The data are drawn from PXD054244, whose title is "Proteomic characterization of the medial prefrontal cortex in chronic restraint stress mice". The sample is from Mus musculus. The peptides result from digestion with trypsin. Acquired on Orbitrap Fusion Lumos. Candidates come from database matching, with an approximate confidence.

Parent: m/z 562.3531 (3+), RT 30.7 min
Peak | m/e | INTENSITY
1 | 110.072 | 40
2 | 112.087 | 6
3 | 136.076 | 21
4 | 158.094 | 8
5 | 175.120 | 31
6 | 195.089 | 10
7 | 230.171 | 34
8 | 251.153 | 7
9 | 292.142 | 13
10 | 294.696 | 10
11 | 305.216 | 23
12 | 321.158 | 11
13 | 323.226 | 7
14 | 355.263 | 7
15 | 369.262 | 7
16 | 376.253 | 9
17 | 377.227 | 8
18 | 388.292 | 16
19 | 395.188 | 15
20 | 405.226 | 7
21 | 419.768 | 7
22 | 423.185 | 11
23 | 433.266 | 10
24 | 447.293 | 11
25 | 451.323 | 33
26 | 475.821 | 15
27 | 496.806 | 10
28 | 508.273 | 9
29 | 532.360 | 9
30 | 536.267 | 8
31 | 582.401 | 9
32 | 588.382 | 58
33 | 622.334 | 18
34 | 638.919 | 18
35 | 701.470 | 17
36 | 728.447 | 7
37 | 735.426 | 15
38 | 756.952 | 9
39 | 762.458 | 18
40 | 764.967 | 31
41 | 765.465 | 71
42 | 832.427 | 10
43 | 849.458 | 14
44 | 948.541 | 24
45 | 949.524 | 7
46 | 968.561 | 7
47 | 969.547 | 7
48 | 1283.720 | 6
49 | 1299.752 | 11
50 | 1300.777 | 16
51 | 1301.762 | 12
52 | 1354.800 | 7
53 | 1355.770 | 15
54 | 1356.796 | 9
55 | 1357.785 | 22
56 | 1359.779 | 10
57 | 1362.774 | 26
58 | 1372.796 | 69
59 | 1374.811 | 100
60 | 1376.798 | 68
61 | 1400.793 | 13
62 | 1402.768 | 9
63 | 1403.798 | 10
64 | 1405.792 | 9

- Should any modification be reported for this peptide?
  Yes, the following: a TMTpro tag on the N-terminus and a TMTpro tag on K1.

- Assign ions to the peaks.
  175.12 y1 +R, 622.33 y6, 735.43 y7 +L, 849.46 y8 +N, 948.54 y9 +V, 369.26 b1++ +[+304.2071]-K[+304.2071], 475.82 b3++ +VN, 532.36 b4++ +L, 638.92 b7++ +GVG, 158.09 y1-NH3, 321.16 y2-NH3, 832.43 y8-NH3, 112.09 immonium R-NH3, 136.08 immonium Y, 305.22 whole tag

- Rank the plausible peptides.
  #1 [+304.2071]-K[+304.2071]VNLGVGAYR	high

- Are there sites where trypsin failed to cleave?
  1, on the C-terminal side of K1.

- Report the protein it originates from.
  Aspartate aminotransferase, cytoplasmic (Got1, P05201), residues 33 to 42.

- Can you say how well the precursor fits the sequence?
  By calculation the m/z is 562.3500, which means an error of +5.5 ppm.